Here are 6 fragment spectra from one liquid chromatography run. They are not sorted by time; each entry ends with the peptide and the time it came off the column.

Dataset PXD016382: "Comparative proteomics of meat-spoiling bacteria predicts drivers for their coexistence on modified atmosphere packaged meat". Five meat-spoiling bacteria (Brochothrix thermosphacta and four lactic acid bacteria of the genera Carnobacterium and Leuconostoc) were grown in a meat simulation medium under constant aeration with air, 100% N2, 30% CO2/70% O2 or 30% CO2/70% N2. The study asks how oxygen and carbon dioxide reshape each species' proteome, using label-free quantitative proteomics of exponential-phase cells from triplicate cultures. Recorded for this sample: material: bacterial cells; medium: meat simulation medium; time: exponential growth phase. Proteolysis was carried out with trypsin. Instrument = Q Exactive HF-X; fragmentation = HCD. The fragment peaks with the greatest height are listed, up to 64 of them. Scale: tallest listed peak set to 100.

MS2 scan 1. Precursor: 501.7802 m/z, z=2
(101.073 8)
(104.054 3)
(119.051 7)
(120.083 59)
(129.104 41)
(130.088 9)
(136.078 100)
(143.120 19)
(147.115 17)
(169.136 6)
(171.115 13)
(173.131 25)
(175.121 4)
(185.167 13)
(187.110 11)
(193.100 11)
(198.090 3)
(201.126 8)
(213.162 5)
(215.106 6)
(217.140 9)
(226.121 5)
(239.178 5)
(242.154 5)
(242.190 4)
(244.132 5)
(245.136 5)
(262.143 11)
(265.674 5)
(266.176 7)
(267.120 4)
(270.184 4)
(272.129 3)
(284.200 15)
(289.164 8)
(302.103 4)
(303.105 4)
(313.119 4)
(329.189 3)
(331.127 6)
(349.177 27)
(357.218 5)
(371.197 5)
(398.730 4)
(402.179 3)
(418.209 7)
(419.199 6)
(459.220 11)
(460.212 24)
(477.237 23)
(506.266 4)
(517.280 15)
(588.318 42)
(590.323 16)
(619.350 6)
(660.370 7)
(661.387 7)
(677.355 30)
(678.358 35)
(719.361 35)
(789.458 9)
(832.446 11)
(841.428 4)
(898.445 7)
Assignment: GLLMAVENR, probability 99%
Assigned peaks:
(101.073 8) none
(104.054 3) Imm-M
(119.051 7) none
(120.083 59) none
(129.104 41) none
(130.088 9) none
(136.078 100) none
(143.120 19) a2
(147.115 17) none
(169.136 6) none
(171.115 13) b2
(173.131 25) none
(175.121 4) y1
(185.167 13) none
(187.110 11) none
(193.100 11) none
(198.090 3) none
(201.126 8) none
(213.162 5) none
(215.106 6) none
(217.140 9) none
(226.121 5) none
(239.178 5) none
(242.154 5) none
(242.190 4) none
(244.132 5) none
(245.136 5) none
(262.143 11) none
(265.674 5) none
(266.176 7) none
(267.120 4) none
(270.184 4) none
(272.129 3) none
(284.200 15) b3
(289.164 8) y2
(302.103 4) none
(303.105 4) none
(313.119 4) none
(329.189 3) none
(331.127 6) none
(349.177 27) none
(357.218 5) none
(371.197 5) none
(398.730 4) none
(402.179 3) none
(418.209 7) y3
(419.199 6) none
(459.220 11) none
(460.212 24) none
(477.237 23) none
(506.266 4) none
(517.280 15) y4
(588.318 42) y5
(590.323 16) none
(619.350 6) none
(660.370 7) none
(661.387 7) none
(677.355 30) none
(678.358 35) none
(719.361 35) y6
(789.458 9) none
(832.446 11) y7
(841.428 4) none
(898.445 7) none
RT: 44.5 min

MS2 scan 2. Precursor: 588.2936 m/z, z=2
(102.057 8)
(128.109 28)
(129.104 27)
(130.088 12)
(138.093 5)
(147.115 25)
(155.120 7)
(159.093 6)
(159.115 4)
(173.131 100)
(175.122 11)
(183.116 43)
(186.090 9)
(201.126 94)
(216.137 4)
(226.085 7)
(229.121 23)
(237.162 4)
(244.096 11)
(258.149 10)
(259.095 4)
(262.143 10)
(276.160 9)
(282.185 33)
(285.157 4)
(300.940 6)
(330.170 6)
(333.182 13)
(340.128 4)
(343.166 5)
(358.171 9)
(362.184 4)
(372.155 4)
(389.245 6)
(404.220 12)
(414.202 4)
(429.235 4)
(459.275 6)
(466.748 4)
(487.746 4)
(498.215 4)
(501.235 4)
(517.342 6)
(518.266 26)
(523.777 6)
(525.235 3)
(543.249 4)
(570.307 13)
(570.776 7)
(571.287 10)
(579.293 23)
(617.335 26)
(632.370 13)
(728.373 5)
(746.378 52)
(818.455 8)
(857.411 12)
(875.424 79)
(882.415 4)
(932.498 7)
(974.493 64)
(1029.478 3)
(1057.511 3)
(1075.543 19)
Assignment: ENNWDKIEK, probability 90%
Assigned peaks:
(102.057 8) a1
(128.109 28) none
(129.104 27) y1-H2O
(130.088 12) y1-NH3
(138.093 5) none
(147.115 25) y1
(155.120 7) none
(159.093 6) Imm-W
(159.115 4) none
(173.131 100) none
(175.122 11) none
(183.116 43) none
(186.090 9) none
(201.126 94) none
(216.137 4) none
(226.085 7) b2-H2O
(229.121 23) none
(237.162 4) none
(244.096 11) b2
(258.149 10) y2-H2O
(259.095 4) none
(262.143 10) none
(276.160 9) y2
(282.185 33) none
(285.157 4) none
(300.940 6) none
(330.170 6) none
(333.182 13) none
(340.128 4) b3-H2O
(343.166 5) none
(358.171 9) none
(362.184 4) none
(372.155 4) none
(389.245 6) y3
(404.220 12) none
(414.202 4) none
(429.235 4) none
(459.275 6) none
(466.748 4) y7(2+)
(487.746 4) none
(498.215 4) none
(501.235 4) none
(517.342 6) y4
(518.266 26) none
(523.777 6) y8(2+)
(525.235 3) none
(543.249 4) none
(570.307 13) none
(570.776 7) none
(571.287 10) none
(579.293 23) prec-H2O(2+)
(617.335 26) none
(632.370 13) y5
(728.373 5) none
(746.378 52) none
(818.455 8) y6
(857.411 12) none
(875.424 79) none
(882.415 4) b7-H2O
(932.498 7) y7
(974.493 64) none
(1029.478 3) b8
(1057.511 3) none
(1075.543 19) none
RT: 32.1 min

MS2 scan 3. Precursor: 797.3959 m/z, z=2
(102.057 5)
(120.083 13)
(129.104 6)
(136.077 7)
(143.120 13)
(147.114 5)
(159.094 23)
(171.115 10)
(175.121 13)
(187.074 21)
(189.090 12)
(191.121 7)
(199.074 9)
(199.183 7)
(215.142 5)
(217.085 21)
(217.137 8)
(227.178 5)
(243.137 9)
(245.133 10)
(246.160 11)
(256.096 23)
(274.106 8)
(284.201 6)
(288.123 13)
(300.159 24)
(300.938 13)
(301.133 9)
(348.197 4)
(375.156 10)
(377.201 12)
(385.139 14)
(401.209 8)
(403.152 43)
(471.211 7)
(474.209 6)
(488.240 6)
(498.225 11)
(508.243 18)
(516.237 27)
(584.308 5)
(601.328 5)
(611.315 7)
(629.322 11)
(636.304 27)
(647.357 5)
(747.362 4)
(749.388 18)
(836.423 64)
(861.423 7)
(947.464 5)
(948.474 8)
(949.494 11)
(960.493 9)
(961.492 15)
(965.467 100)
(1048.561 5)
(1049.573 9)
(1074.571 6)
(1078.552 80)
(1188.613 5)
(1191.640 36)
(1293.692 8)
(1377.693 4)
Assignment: DTGELLESIQMMAR, probability 99%
Assigned peaks:
(102.057 5) Imm-E
(120.083 13) none
(129.104 6) none
(136.077 7) none
(143.120 13) none
(147.114 5) none
(159.094 23) none
(171.115 10) none
(175.121 13) y1
(187.074 21) internal-GE
(189.090 12) a2
(191.121 7) none
(199.074 9) b2-H2O
(199.183 7) internal-LL-CO
(215.142 5) internal-EL-CO
(217.085 21) b2
(217.137 8) none
(227.178 5) internal-LL
(243.137 9) internal-EL
(245.133 10) none
(246.160 11) y2
(256.096 23) b3-H2O
(274.106 8) b3
(284.201 6) none
(288.123 13) internal-TGE
(300.159 24) internal-GEL
(300.938 13) none
(301.133 9) none
(348.197 4) none
(375.156 10) a4
(377.201 12) y3
(385.139 14) b4-H2O
(401.209 8) internal-TGEL
(403.152 43) b4
(471.211 7) none
(474.209 6) none
(488.240 6) a5
(498.225 11) b5-H2O
(508.243 18) y4
(516.237 27) b5
(584.308 5) none
(601.328 5) a6
(611.315 7) b6-H2O
(629.322 11) b6
(636.304 27) y5
(647.357 5) none
(747.362 4) none
(749.388 18) y6
(836.423 64) y7
(861.423 7) none
(947.464 5) y8-H2O
(948.474 8) none
(949.494 11) none
(960.493 9) none
(961.492 15) none
(965.467 100) y8
(1048.561 5) none
(1049.573 9) none
(1074.571 6) none
(1078.552 80) y9
(1188.613 5) none
(1191.640 36) y10
(1293.692 8) none
(1377.693 4) y12
RT: 62.3 min

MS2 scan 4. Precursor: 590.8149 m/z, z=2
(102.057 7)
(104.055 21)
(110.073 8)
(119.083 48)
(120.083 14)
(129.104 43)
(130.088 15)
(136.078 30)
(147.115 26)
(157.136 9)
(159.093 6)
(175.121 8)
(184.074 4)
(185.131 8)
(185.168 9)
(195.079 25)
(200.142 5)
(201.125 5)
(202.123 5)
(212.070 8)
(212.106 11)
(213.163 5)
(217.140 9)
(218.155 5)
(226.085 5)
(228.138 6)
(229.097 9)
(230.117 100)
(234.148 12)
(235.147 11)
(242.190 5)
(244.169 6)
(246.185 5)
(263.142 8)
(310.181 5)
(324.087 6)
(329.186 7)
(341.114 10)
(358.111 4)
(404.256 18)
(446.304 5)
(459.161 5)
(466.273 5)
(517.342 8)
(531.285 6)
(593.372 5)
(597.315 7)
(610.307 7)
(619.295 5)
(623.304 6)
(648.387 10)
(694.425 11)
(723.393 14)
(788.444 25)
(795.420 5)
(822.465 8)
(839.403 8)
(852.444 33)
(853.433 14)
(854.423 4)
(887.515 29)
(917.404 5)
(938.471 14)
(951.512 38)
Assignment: TQVGM(ox)MLGLSK, probability 90% / TQVGMM(ox)LGLSK, probability 5%
Positional isomers that this scan does not fully resolve.
Assigned peaks (first sequence):
(102.057 7) none
(104.055 21) Imm-M
(110.073 8) none
(119.083 48) none
(120.083 14) none
(129.104 43) y1-H2O
(130.088 15) y1-NH3
(136.078 30) none
(147.115 26) y1
(157.136 9) none
(159.093 6) none
(175.121 8) none
(184.074 4) none
(185.131 8) none
(185.168 9) none
(195.079 25) none
(200.142 5) none
(201.125 5) none
(202.123 5) a2
(212.070 8) none
(212.106 11) b2-H2O
(213.163 5) none
(217.140 9) none
(218.155 5) none
(226.085 5) none
(228.138 6) none
(229.097 9) none
(230.117 100) b2
(234.148 12) y2
(235.147 11) none
(242.190 5) none
(244.169 6) none
(246.185 5) none
(263.142 8) none
(310.181 5) none
(324.087 6) none
(329.186 7) b3
(341.114 10) none
(358.111 4) none
(404.256 18) y4
(446.304 5) none
(459.161 5) none
(466.273 5) none
(517.342 8) y5
(531.285 6) y10-H2O(2+)
(593.372 5) none
(597.315 7) none
(610.307 7) none
(619.295 5) none
(623.304 6) none
(648.387 10) y6
(694.425 11) none
(723.393 14) none
(788.444 25) y8-CH4SO
(795.420 5) y7
(822.465 8) none
(839.403 8) none
(852.444 33) y8
(853.433 14) none
(854.423 4) none
(887.515 29) y9-CH4SO
(917.404 5) none
(938.471 14) none
(951.512 38) y9
RT: 45.4 min

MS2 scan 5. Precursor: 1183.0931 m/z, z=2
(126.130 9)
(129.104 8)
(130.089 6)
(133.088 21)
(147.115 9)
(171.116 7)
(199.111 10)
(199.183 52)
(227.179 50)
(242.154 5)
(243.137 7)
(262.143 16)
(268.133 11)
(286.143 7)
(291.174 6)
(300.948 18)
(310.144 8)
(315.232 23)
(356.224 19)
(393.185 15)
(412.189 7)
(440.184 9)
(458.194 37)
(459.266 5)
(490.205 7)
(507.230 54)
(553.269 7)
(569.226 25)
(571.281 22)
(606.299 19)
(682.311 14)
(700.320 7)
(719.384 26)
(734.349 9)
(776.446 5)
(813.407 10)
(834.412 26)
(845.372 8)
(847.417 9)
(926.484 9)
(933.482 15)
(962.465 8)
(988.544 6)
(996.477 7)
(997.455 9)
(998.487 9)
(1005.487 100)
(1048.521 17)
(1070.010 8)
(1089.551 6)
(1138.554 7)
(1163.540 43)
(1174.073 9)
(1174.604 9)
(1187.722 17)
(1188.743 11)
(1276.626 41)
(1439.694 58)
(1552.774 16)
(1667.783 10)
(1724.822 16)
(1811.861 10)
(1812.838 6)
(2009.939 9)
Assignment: LIEPTSGDIYLDDVDLVNMDK, probability 99%
Assigned peaks:
(126.130 9) none
(129.104 8) y1-H2O
(130.089 6) y1-NH3
(133.088 21) none
(147.115 9) y1
(171.116 7) internal-PT-CO
(199.111 10) internal-PT
(199.183 52) a2
(227.179 50) b2
(242.154 5) none
(243.137 7) internal-IE
(262.143 16) y2
(268.133 11) internal-PTS-H2O
(286.143 7) internal-PTS
(291.174 6) none
(300.948 18) none
(310.144 8) none
(315.232 23) none
(356.224 19) b3
(393.185 15) y3
(412.189 7) none
(440.184 9) none
(458.194 37) internal-PTSGD
(459.266 5) none
(490.205 7) y4-NH3
(507.230 54) y4
(553.269 7) none
(569.226 25) none
(571.281 22) internal-PTSGDI
(606.299 19) y5
(682.311 14) none
(700.320 7) none
(719.384 26) y6
(734.349 9) none
(776.446 5) none
(813.407 10) b8
(834.412 26) y7
(845.372 8) none
(847.417 9) none
(926.484 9) none
(933.482 15) y8
(962.465 8) none
(988.544 6) none
(996.477 7) y18-H2O(2+)
(997.455 9) none
(998.487 9) none
(1005.487 100) y18(2+)
(1048.521 17) y9
(1070.010 8) y19(2+)
(1089.551 6) b10
(1138.554 7) none
(1163.540 43) y10
(1174.073 9) none
(1174.604 9) none
(1187.722 17) none
(1188.743 11) none
(1276.626 41) y11
(1439.694 58) y12
(1552.774 16) y13
(1667.783 10) none
(1724.822 16) y15
(1811.861 10) y16
(1812.838 6) none
(2009.939 9) none
RT: 59.2 min

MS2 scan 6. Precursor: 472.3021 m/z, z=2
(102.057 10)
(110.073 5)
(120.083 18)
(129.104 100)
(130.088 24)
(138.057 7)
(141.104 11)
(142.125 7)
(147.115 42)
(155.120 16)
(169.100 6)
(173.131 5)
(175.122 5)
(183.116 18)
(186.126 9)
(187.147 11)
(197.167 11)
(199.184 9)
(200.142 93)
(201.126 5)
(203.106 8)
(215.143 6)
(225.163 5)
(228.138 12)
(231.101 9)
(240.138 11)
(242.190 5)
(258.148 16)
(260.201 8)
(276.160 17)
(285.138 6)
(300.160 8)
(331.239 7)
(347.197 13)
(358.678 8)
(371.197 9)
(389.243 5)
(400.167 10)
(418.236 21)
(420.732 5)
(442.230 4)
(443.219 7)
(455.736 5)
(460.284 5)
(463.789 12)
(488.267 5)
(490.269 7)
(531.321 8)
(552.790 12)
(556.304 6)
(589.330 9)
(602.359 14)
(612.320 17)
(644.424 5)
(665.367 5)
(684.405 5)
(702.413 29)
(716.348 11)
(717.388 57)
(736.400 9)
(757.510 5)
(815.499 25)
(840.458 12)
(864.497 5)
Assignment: KLIEEALK, probability 95%
Assigned peaks:
(102.057 10) Imm-E
(110.073 5) none
(120.083 18) none
(129.104 100) y1-H2O
(130.088 24) y1-NH3
(138.057 7) none
(141.104 11) none
(142.125 7) none
(147.115 42) y1
(155.120 16) none
(169.100 6) none
(173.131 5) none
(175.122 5) none
(183.116 18) none
(186.126 9) none
(187.147 11) none
(197.167 11) none
(199.184 9) none
(200.142 93) none
(201.126 5) none
(203.106 8) none
(215.143 6) none
(225.163 5) b2-NH3
(228.138 12) none
(231.101 9) none
(240.138 11) none
(242.190 5) b2
(258.148 16) none
(260.201 8) y2
(276.160 17) none
(285.138 6) none
(300.160 8) none
(331.239 7) y3
(347.197 13) none
(358.678 8) none
(371.197 9) none
(389.243 5) none
(400.167 10) none
(418.236 21) none
(420.732 5) none
(442.230 4) none
(443.219 7) none
(455.736 5) none
(460.284 5) y4
(463.789 12) prec-NH3(2+)
(488.267 5) none
(490.269 7) none
(531.321 8) none
(552.790 12) none
(556.304 6) none
(589.330 9) y5
(602.359 14) none
(612.320 17) none
(644.424 5) none
(665.367 5) none
(684.405 5) b6
(702.413 29) y6
(716.348 11) none
(717.388 57) none
(736.400 9) none
(757.510 5) none
(815.499 25) y7
(840.458 12) none
(864.497 5) none
Probably mixed in: NIDAIAAEK (2+), giving b2 at 228.14; y2 at 276.16; y3 at 347.20; y4 at 418.24; y5 at 531.32; y6 at 602.36; y7 at 717.39
RT: 33.7 min